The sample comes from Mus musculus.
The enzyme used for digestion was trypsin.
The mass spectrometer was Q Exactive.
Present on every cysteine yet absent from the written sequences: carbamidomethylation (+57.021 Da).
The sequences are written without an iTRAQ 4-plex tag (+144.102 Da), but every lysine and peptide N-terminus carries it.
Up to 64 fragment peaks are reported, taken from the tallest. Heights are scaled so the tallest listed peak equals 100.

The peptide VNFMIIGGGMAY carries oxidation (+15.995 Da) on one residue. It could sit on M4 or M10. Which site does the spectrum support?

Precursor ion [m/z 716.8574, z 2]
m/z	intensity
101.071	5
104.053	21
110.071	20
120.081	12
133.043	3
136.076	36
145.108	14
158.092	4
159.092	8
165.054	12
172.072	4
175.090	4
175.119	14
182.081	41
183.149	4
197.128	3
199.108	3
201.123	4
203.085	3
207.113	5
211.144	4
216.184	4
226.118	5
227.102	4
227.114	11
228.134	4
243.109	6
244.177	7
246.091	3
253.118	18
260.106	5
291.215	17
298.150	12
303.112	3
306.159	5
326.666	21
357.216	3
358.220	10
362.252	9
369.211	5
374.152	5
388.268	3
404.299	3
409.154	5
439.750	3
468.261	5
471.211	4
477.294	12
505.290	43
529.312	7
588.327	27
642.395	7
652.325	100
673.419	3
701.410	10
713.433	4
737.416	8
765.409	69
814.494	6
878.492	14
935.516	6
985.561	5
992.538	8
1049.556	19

The site is M4, that is, VNFM(ox)IIGGGMAY. It is M4, and not M10, that fits b4 at 652.325, b5 at 765.409 and b9 at 1049.556.

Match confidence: very high
Assigned peaks: 104.053 is M immonium | 120.081 is F immonium | 136.076 is Y immonium | 145.108 is intact tag | 172.072 is internal GGG | 175.090 is internal MA-28 | 182.081 is y1 | 203.085 is internal MA | 216.184 is a1 | 228.134 is internal IGG | 244.177 is b1 | 246.091 is internal GGM | 253.118 is y2 | 260.106 is internal GMA | 303.112 is internal GGGM | 358.220 is b2 | 409.154 is internal NFM(ox) | 477.294 is a3 | 505.290 is b3 | 588.327 is b4-64 | 652.325 is b4 | 701.410 is b5-64 | 737.416 is a5 | 765.409 is b5 | 814.494 is b6-64 | 878.492 is b6 | 935.516 is b7 | 985.561 is b9-64 | 992.538 is b8 | 1049.556 is b9